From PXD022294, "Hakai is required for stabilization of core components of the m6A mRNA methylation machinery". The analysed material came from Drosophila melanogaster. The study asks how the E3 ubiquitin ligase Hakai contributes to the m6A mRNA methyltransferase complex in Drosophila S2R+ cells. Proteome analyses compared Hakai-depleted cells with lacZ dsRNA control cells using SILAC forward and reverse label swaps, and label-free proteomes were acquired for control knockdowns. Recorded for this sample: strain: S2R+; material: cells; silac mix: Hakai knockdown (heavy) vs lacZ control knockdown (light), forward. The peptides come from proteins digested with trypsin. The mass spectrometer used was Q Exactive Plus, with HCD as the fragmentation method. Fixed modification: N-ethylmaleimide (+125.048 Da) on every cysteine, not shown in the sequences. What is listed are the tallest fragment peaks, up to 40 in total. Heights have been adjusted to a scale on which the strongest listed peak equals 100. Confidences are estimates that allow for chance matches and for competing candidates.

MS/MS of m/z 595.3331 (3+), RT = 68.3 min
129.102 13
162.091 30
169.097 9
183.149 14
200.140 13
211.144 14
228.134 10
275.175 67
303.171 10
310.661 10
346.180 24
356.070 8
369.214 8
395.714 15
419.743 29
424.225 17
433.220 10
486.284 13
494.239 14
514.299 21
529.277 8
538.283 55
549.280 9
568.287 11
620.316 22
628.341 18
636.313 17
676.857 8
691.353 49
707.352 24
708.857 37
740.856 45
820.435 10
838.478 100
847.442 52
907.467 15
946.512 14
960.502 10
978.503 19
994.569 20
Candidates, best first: {"HVSPAGAAVGVPLNPAQAK": 0.90}
Modifications: none | Formula: C79H130N24O23 | Calculated mass: 1782.9741 Da | Error: +1.9 ppm | Share of listed intensity explained: 53% | Backbone bonds with an ion: 8 of 18 | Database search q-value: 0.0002
Peaks accounted for: 838.478 (y8); 847.442 (b10); 691.353 (b8); 419.743 (y8(2+)); 346.180 (b8(2+)); 620.316 (b7); 514.299 (y5); 994.569 (y10); 628.341 (y6); 424.225 (b10(2+)); 395.714 (b9(2+)); 211.144 (internal PL); 946.512 (b11); 183.149 (internal PL-CO); 200.140 (y2-H2O); 129.102 (y1-H2O); 310.661 (b7(2+)); 228.134 (internal LN); 169.097 (internal PA); 549.280 (b6)